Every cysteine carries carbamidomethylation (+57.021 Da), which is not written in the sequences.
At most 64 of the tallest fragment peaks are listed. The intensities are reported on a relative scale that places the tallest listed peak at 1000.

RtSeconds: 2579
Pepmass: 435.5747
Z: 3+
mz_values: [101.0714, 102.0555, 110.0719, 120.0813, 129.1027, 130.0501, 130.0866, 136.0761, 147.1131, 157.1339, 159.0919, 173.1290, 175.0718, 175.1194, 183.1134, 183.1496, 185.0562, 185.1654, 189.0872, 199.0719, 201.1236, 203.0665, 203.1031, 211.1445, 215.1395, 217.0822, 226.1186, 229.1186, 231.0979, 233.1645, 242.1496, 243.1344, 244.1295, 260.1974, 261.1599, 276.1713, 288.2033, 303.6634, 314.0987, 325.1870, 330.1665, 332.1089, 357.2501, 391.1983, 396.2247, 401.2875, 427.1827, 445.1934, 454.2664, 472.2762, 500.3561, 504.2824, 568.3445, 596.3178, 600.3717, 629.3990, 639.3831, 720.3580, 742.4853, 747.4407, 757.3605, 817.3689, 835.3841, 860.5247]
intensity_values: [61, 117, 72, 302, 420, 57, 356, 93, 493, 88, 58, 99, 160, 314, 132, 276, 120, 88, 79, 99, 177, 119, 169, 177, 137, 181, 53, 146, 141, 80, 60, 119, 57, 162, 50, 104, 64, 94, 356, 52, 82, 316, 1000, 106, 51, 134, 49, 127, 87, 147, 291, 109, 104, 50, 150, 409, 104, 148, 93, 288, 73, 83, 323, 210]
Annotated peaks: {"147.1131": "y1 +K", "260.1974": "y2 +L", "357.2501": "y3 +P", "472.2762": "y4 +D", "600.3717": "y5 +K", "747.4407": "y6 +F", "860.5247": "y7 +L", "596.3178": "y10 2+ +DSE", "229.1186": "b2 +ID", "445.1934": "b4 +SE", "129.1027": "y1-H2O", "130.0866": "y1-NH3", "454.2664": "y4-H2O", "427.1827": "b4-H2O", "201.1236": "a2", "314.0987": "internal DSE-H2O", "330.1665": "internal SEL", "332.1089": "internal DSE", "391.1983": "internal FKD", "504.2824": "internal LFKD", "102.0555": "imm. E", "120.0813": "imm. F"}
Leading candidate: IDSELFKDPLK, probability 0.99
Mods: none | Elemental formula: C60H97N13O19 | Monoisotopic mass: 1303.7024 Da | Share of listed intensity explained: 50% | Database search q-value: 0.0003 | Neutral mass: 1303.702 Da | Order taken from the database: S3-E4
Probable second peptide in the scan: GAIEVLIR, 2+, precursor 435.77. Ions: y1 175.1194, b3 242.1496, y2 288.2033, y3 401.2875, y4 500.3561, y5 629.3990, y6 742.4853

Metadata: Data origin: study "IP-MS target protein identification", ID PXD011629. Experimental condition: material: SDS-PAGE gel band of immunoprecipitate; treatment: immunoprecipitation with monoclonal antibody; extract: antibody pull-down, in-gel digest. Proteolysis: trypsin. Fragmentation by HCD.